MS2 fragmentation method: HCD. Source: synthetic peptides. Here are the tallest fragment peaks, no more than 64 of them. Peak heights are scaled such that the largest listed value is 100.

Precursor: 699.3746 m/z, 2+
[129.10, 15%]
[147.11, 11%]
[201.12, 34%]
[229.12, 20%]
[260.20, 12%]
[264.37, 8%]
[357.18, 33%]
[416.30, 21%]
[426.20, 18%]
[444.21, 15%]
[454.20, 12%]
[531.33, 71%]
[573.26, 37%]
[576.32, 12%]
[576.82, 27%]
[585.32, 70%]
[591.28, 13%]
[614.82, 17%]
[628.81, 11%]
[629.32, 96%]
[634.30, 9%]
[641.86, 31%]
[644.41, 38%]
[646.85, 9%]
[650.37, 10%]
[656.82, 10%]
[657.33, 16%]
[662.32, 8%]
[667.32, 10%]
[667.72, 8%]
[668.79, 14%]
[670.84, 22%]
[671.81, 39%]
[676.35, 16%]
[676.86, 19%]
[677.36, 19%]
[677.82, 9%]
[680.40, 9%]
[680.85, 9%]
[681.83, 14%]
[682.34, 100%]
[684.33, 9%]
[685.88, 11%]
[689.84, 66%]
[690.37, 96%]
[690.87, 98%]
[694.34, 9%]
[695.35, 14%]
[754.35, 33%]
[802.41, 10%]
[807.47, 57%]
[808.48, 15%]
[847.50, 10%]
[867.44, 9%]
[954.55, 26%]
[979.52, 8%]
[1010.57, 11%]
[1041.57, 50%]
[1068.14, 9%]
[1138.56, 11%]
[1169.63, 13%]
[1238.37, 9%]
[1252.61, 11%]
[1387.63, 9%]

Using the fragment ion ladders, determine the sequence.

The neutral mass calculated from the precursor m/z 699.3746 and charge 2+ is 1396.735 Da.

Reading the y ions from the C-terminus, with water plus a proton (19.018) as the start:
y1 147.11: +128.09 = K
y2 260.20: +113.09 = L/I
y3 416.30: +156.10 = R
y4 531.33: +115.03 = D
y5 644.41: +113.08 = L/I
y6 807.47: +163.06 = Y
y7 954.55: +147.08 = F
y8 1041.57: +87.02 = S
y9 1169.63: +128.06 = Q
The whole peptide (MH+) lies 228.11 above the last y ion, matching perhaps D + L/I, or E + V, or M + P (order unknown)

Starting from a proton (1.007), the b series reads from the N-terminus:
b2 229.12: +228.11 = perhaps D + L/I, or E + V, or M + P (order unknown)
b3 357.18: +128.06 = Q
b4 444.21: +87.03 = S
b5 591.28: +147.07 = F
b6 754.35: +163.07 = Y
b7 867.44: +113.09 = L/I
b9 1138.56: +271.12 = perhaps D + R (order unknown)
What is left from the last b ion to MH+ less water: 241.17 = perhaps K + L/I (order unknown)

Reading, N- to C-terminus: [gap 228.11]QSFYLDRLK (unresolved stretches are given as masses). Read L as L or I.

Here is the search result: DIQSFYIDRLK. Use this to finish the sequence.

DI accounts for the 228.11 gap (calc. 228.111).
Calculated mass 1396.735 Da; observed 1396.735 Da.

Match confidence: very strong
Matched peaks: 147.11 [y1], 260.20 [y2], 416.30 [y3], 531.33 [y4], 644.41 [y5], 807.47 [y6], 954.55 [y7], 1041.57 [y8], 1169.63 [y9], 585.32 [y9 2+], 641.86 [y10 2+], 229.12 [b2], 357.18 [b3], 444.21 [b4], 591.28 [b5], 754.35 [b6], 867.44 [b7], 1138.56 [b9], 129.10 [y1-H2O], 576.32 [y9-H2O 2+], 576.82 [y9-NH3 2+], 426.20 [b4-H2O], 573.26 [b5-H2O], 201.12 [a2], 690.37 [p-H2O 2+], 690.87 [p-NH3 2+]